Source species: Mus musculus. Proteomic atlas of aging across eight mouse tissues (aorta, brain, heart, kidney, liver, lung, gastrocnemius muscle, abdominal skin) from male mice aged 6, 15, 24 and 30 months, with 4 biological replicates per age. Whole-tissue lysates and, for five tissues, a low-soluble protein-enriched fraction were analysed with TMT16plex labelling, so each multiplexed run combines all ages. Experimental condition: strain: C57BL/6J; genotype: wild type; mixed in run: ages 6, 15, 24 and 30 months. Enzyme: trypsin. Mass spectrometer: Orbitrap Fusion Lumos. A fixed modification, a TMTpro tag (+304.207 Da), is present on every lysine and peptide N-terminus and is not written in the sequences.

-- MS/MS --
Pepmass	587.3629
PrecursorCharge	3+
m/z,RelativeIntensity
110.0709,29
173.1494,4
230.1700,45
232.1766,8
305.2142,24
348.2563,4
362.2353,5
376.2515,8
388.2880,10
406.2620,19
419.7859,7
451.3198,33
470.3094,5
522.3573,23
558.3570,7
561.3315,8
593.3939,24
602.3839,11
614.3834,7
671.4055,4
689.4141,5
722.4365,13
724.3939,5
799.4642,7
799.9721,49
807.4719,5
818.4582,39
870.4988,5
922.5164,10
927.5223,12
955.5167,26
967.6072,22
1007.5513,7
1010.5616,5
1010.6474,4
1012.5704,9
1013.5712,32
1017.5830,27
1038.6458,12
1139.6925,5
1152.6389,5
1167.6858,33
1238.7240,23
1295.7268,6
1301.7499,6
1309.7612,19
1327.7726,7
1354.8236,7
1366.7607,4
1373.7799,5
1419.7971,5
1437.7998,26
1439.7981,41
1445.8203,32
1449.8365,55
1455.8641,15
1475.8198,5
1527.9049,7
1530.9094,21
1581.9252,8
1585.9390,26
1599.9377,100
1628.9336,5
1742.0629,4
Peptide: TKEAEAAK
Certainty: high
Monoisotopic mass: 1759.0661 Da
Share of listed intensity explained: 27%
Backbone bonds with an ion: 7 of 7
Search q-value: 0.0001
Taxon: Mus musculus
Neutral mass: 1759.067 Da
Order not fixed by the main ion series: none
Fragment matches: b5 (1167.6858) | y1 (451.3198) | whole tag (305.2142) | y3 (593.3939) | b6 (1238.7240) | y2 (522.3573) | b3 (967.6072) | b7 (1309.7612) | b1 (406.2620) | y4 (722.4365) | b4 (1038.6458) | y6 (922.5164) | y7 (1354.8236) | b2++ (419.7859) | a5 (1139.6925) | a4 (1010.6474)